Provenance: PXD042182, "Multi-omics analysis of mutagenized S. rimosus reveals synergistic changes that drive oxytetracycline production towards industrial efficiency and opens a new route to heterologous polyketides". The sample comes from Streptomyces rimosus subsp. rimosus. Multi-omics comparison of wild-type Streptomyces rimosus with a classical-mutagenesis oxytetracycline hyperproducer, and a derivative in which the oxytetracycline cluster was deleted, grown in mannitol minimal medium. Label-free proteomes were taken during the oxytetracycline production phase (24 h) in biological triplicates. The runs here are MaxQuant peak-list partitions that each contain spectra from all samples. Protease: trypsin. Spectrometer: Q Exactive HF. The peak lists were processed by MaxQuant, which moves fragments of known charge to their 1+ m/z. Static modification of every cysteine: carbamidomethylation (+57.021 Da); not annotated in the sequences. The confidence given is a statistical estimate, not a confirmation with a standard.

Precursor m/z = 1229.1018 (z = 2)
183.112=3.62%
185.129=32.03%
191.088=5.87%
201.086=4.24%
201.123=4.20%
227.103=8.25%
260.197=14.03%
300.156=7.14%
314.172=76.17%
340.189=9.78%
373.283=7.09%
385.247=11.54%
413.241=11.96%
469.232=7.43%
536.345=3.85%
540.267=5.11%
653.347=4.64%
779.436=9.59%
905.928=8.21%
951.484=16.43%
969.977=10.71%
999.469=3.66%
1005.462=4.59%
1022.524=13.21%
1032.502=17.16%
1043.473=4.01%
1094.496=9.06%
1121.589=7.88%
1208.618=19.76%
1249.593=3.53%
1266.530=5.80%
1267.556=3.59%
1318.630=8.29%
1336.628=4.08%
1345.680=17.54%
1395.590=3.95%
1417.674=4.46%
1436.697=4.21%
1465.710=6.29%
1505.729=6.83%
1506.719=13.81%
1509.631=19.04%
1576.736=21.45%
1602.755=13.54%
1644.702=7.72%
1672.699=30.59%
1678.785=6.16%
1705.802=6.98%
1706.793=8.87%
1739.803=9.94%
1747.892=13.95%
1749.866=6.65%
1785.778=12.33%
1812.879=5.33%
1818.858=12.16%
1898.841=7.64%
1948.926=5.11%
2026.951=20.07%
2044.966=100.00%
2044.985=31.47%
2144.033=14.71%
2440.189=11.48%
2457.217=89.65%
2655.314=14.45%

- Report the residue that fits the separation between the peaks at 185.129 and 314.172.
  The match is glutamate (E): gap 129.043, residue mass 129.043.

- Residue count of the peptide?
  22 residues long.

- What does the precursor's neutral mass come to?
  Computed: 2456.189 Da. Method: (m/z − 1.00728) × 2.

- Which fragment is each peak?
  y2 +LK	260.197
y3 +I	373.283
y4 +Y	536.345
y6 +EN	779.436
y8 +GD	951.484
y9 +A	1022.524
y10 +V	1121.589
y11 +S	1208.618
y12 +H	1345.680
y13 +C	1505.729
y14 +A	1576.736
y15 +E	1705.802
y16 +L	1818.858
y18 +PE	2044.966
y19 +V	2144.033
b2 +LA	185.129
b3 +E	314.172
b4 +V	413.241
b11	1249.593
b12 +S	1336.628
b14 +VA	1506.719
b16 +GD	1678.785
y18-H2O	2026.951
b12-H2O	1318.630
b13-H2O	1417.674
a4	385.247
prec	2457.217
internal-AE	201.086
internal-PE	227.103
internal-AEV	300.156
internal-PEL	340.189
internal-PELE	469.232
internal-PELEA	540.267
y15+i	1706.793

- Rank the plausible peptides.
  #1 LAEVPELEACHSVAGDENYILK: 0.99

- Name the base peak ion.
  The peak at m/z 2044.966 is y18: the last 18 residues (PELEACHSVAGDENYILK), charge 1+.

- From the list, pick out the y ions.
  y2, y3, y4, y6, y8, y9, y10, y11, y12, y13, y14, y15, y16, y18 and y19.